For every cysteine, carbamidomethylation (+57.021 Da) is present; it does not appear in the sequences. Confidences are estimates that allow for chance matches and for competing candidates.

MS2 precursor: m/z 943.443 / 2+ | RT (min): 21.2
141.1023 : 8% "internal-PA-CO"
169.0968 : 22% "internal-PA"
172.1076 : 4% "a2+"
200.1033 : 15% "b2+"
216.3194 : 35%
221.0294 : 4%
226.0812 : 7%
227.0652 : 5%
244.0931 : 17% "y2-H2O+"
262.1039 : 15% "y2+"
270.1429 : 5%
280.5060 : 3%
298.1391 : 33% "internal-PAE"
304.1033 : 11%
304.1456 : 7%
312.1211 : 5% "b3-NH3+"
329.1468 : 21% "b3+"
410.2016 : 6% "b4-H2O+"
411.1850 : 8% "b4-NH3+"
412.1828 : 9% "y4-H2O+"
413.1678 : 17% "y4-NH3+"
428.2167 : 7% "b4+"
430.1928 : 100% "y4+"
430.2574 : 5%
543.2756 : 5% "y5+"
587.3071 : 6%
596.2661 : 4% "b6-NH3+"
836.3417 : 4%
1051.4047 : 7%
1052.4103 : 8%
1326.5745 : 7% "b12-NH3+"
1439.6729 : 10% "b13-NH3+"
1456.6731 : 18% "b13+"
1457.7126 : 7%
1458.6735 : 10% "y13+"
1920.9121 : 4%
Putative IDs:
* QAEVANQETKEDLPAEN (confidence 90%)
PTMs: none | Elemental formula: C77H124N22O33 | Calculated mass: 1884.8701 Da | Share of listed intensity explained: 74% | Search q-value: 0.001 | Taxon: Bos taurus | Observed mass: 1884.871 Da

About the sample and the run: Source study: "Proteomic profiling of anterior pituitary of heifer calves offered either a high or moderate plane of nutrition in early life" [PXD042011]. The sample was obtained from Bos taurus. Frozen pituitary tissue was bead-homogenised and the protein extracted, then digested with the PreOmics iST kit. Label-free LC-MS/MS used an M-Class UPLC coupled to a Q Exactive HF-X in random order. Proteins were quantified with MaxQuant. The protease used was trypsin. These are HCD spectra.